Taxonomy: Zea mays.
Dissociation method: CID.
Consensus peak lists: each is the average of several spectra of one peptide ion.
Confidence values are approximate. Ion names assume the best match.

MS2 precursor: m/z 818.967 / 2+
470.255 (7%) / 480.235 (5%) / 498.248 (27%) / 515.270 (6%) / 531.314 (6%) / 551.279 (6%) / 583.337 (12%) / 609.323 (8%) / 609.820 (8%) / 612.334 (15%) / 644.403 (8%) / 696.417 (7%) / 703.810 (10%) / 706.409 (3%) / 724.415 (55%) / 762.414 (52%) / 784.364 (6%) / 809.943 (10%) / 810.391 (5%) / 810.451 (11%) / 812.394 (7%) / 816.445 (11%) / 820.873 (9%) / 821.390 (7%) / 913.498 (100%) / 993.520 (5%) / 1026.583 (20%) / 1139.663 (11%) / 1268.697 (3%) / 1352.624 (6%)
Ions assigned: [(470.255, "a5"), (480.235, "b5-H2O"), (498.248, "b5"), (531.314, "y5"), (644.403, "y6"), (696.417, "a7"), (706.409, "b7-H2O"), (724.415, "b7"), (762.414, "y15^2"), (809.943, "precursor-H2O^2"), (810.451, "precursor-NH3^2"), (816.445, "y8"), (913.498, "y9"), (993.520, "b10"), (1026.583, "y10"), (1139.663, "y11"), (1268.697, "y12")]
Match: IPGTELLPGDIVSIGR [0.99]
Modified residues: none | Elemental formula: C73H125N19O23 | Theoretical neutral mass: 1635.9196 Da | Matched intensity: 76% | Bonds covered: 8 of 15 | Order not fixed by the main ion series: P2-T4, G9-D10, V12-R16